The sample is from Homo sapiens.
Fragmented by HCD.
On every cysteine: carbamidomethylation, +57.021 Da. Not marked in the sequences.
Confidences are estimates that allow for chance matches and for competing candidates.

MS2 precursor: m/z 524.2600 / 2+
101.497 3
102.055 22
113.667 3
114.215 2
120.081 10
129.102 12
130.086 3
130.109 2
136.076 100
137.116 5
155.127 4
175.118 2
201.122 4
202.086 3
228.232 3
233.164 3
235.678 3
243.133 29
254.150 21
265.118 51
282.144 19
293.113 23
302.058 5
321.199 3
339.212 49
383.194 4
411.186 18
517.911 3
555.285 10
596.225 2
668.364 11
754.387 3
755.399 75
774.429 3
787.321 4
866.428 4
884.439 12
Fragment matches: 102.055 [imm. E] | 136.076 [imm. Y] | 175.118 [y1] | 265.118 [a2] | 293.113 [b2]
Top hit: YESLATHAR (confidence 75%)
Precursor neutral mass: 1046.505 Da